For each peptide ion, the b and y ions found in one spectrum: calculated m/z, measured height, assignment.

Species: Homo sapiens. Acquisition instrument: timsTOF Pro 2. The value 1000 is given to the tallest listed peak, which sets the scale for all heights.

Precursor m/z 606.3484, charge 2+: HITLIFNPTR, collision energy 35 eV
pic 251.150 intensité 313 [b2]
pic 352.198 intensité 200 [b3]
pic 373.219 intensité 388 [y3]
pic 465.282 intensité 214 [b4]
pic 487.262 intensité 188 [y4]
pic 578.366 intensité 166 [b5]
pic 634.331 intensité 231 [y5]
pic 725.434 intensité 46 [b6]
pic 747.415 intensité 241 [y6]
pic 839.477 intensité 171 [b7]
pic 860.499 intensité 272 [y7]
pic 961.547 intensité 1000 [y8]
pic 1074.631 intensité 128 [y9]

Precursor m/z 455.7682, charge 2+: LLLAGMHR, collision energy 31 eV
pic 312.178 intensité 584 [y2]
pic 500.240 intensité 708 [y4]
pic 571.277 intensité 624 [y5]
pic 684.361 intensité 682 [y6]
pic 736.417 intensité 1000 [b7]
pic 797.445 intensité 266 [y7]

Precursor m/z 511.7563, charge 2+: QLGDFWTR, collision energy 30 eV
pic 276.167 intensité 418 [y2]
pic 462.246 intensité 438 [y3]
pic 609.314 intensité 1000 [y4]
pic 724.341 intensité 789 [y5]
pic 781.363 intensité 899 [y6]
pic 894.447 intensité 284 [y7]

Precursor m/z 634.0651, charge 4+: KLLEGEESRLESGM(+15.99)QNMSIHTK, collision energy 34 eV
pic 242.186 intensité 309 [b2]
pic 355.270 intensité 285 [b3]
pic 385.219 intensité 292 [y3]
pic 498.303 intensité 208 [y4]
pic 541.334 intensité 282 [b5]
pic 553.260 intensité 248 [y9^2]
pic 585.336 intensité 483 [y5]
pic 642.843 intensité 299 [b11^2]
pic 670.377 intensité 285 [b6]
pic 686.359 intensité 315 [b12^2]
pic 714.870 intensité 812 [b13^2]
pic 716.376 intensité 1000 [y6]
pic 788.388 intensité 282 [b14^2]
pic 799.420 intensité 346 [b7]
pic 830.419 intensité 248 [y7]
pic 852.417 intensité 185 [b15^2]
pic 909.439 intensité 245 [b16^2]
pic 958.477 intensité 302 [y8]

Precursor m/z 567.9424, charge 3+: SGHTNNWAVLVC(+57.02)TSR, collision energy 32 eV
pic 363.199 intensité 406 [y3]
pic 368.195 intensité 429 [y6^2]
pic 383.167 intensité 418 [b4]
pic 434.688 intensité 447 [b8^2]
pic 497.210 intensité 670 [b5]
pic 523.229 intensité 835 [y4]
pic 540.765 intensité 682 [b10^2]
pic 611.253 intensité 1000 [b6]
pic 622.298 intensité 900 [y5]
pic 735.382 intensité 553 [y6]
pic 797.333 intensité 441 [b7]
pic 834.450 intensité 471 [y7]
pic 868.370 intensité 271 [b8]
pic 905.487 intensité 482 [y8]
pic 967.438 intensité 682 [b9]
pic 1080.522 intensité 382 [b10]

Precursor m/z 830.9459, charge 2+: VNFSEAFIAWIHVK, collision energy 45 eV
pic 361.187 intensité 252 [b3]
pic 383.240 intensité 1000 [y3]
pic 496.324 intensité 252 [y4]
pic 648.299 intensité 362 [b6]
pic 682.404 intensité 851 [y5]
pic 753.441 intensité 433 [y6]
pic 866.525 intensité 551 [y7]
pic 1013.593 intensité 527 [y8]
pic 1084.630 intensité 417 [y9]
pic 1213.673 intensité 457 [y10]
pic 1300.705 intensité 79 [y11]

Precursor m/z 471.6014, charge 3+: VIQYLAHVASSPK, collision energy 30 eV
pic 244.166 intensité 180 [y2]
pic 363.201 intensité 576 [y7^2]
pic 398.719 intensité 297 [y8^2]
pic 418.230 intensité 884 [y4]
pic 455.261 intensité 773 [y9^2]
pic 489.267 intensité 674 [y5]
pic 504.282 intensité 488 [b4]
pic 536.793 intensité 674 [y10^2]
pic 585.319 intensité 390 [b11^2]
pic 588.335 intensité 668 [y6]
pic 600.822 intensité 546 [y11^2]
pic 657.364 intensité 407 [y12^2]
pic 725.394 intensité 477 [y7]
pic 796.431 intensité 1000 [y8]
pic 825.462 intensité 302 [b7]
pic 909.515 intensité 116 [y9]
pic 1072.579 intensité 384 [y10]

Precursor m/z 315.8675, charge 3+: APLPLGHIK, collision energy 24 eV
pic 332.711 intensité 780 [y6^2]
pic 397.256 intensité 695 [y3]
pic 454.277 intensité 813 [y4]
pic 567.361 intensité 780 [y5]
pic 664.414 intensité 1000 [y6]
pic 777.498 intensité 466 [y7]

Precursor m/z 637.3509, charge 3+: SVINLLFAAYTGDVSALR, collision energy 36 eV
pic 288.203 intensité 508 [y2]
pic 359.240 intensité 467 [y3]
pic 409.722 intensité 289 [y8^2]
pic 414.235 intensité 203 [b4]
pic 446.272 intensité 360 [y4]
pic 491.254 intensité 277 [y9^2]
pic 527.319 intensité 260 [b5]
pic 545.341 intensité 1000 [y5]
pic 640.403 intensité 219 [b6]
pic 660.367 intensité 215 [y6]
pic 717.389 intensité 248 [y7]
pic 787.471 intensité 310 [b7]
pic 818.437 intensité 810 [y8]
pic 858.508 intensité 41 [b8]
pic 929.545 intensité 240 [b9]
pic 981.500 intensité 351 [y9]
pic 1052.537 intensité 298 [y10]
pic 1092.609 intensité 116 [b10]
pic 1123.574 intensité 256 [y11]
pic 1270.643 intensité 244 [y12]

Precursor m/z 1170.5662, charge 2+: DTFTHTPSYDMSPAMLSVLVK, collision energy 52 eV
pic 465.198 intensité 901 [b4]
pic 602.257 intensité 752 [b5]
pic 658.450 intensité 793 [y6]
pic 703.305 intensité 1000 [b6]
pic 1296.520 intensité 620 [b11]
pic 1453.743 intensité 74 [y13]
pic 1637.828 intensité 190 [y15]

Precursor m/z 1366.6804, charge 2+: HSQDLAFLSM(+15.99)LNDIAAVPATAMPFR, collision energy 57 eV
pic 621.318 intensité 986 [y5]
pic 652.305 intensité 586 [b6]
pic 799.373 intensité 814 [b7]
pic 890.455 intensité 743 [y8]
pic 912.457 intensité 943 [b8]
pic 989.524 intensité 1000 [y9]
pic 999.489 intensité 129 [b9]
pic 1131.598 intensité 628 [y11]
pic 1359.709 intensité 857 [y13]

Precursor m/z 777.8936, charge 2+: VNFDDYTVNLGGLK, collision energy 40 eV
pic 260.197 intensité 235 [y2]
pic 317.218 intensité 266 [y3]
pic 361.187 intensité 272 [b3]
pic 374.240 intensité 249 [y4]
pic 476.214 intensité 261 [b4]
pic 487.324 intensité 306 [y5]
pic 591.241 intensité 258 [b5]
pic 601.367 intensité 1000 [y6]
pic 700.435 intensité 847 [y7]
pic 754.304 intensité 309 [b6]
pic 801.483 intensité 442 [y8]
pic 855.352 intensité 113 [b7]
pic 954.420 intensité 215 [b8]
pic 964.546 intensité 819 [y9]
pic 1068.463 intensité 178 [b9]
pic 1079.573 intensité 405 [y10]
pic 1181.547 intensité 133 [b10]
pic 1194.600 intensité 564 [y11]
pic 1295.590 intensité 28 [b12]
pic 1341.668 intensité 632 [y12]
pic 1455.711 intensité 130 [y13]